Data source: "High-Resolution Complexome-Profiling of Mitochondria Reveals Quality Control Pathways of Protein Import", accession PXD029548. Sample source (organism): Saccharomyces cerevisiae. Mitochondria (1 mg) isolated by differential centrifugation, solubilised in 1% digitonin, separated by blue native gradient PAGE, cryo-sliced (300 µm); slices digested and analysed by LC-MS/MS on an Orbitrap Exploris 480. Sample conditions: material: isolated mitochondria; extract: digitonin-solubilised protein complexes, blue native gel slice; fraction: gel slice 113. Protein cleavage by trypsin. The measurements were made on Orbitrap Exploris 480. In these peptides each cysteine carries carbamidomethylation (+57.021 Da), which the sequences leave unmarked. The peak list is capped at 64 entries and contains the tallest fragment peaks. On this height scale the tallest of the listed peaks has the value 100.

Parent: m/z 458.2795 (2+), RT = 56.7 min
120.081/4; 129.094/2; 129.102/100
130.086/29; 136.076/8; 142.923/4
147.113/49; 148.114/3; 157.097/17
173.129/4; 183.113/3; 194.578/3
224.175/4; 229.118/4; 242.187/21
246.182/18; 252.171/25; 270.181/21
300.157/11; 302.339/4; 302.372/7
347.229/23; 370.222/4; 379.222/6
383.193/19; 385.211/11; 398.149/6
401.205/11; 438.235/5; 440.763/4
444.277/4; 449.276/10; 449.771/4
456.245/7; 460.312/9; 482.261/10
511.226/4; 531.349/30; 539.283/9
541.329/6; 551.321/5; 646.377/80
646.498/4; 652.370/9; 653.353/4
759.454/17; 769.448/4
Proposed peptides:
* [Formyl]-KIDAITVK	90%
Mods: formylation on the N-terminus
Chemical formula: C41H74N10O13
Matched intensity: 81%
Fragment ions:
120.081/4 "none"; 129.094/2 "none"; 129.102/100 "a1"
130.086/29 "y1-NH3"; 136.076/8 "none"; 142.923/4 "none"
147.113/49 "y1"; 148.114/3 "none"; 157.097/17 "b1"
173.129/4 "none"; 183.113/3 "none"; 194.578/3 "none"
224.175/4 "none"; 229.118/4 "ID internal"; 242.187/21 "a2"
246.182/18 "y2"; 252.171/25 "b2-H2O"; 270.181/21 "b2"
300.157/11 "IDA internal"; 302.339/4 "none"; 302.372/7 "none"
347.229/23 "y3"; 370.222/4 "none"; 379.222/6 "none"
383.193/19 "none"; 385.211/11 "b3"; 398.149/6 "none"
401.205/11 "DAIT internal"; 438.235/5 "b4-H2O"; 440.763/4 "none"
444.277/4 "none"; 449.276/10 "precursor-H2O(2+)"; 449.771/4 "precursor-NH3(2+)"
456.245/7 "b4"; 460.312/9 "y4"; 482.261/10 "none"
511.226/4 "none"; 531.349/30 "y5"; 539.283/9 "none"
541.329/6 "none"; 551.321/5 "b5-H2O"; 646.377/80 "y6"
646.498/4 "none"; 652.370/9 "b6-H2O"; 653.353/4 "b6-NH3"
759.454/17 "y7"; 769.448/4 "b7"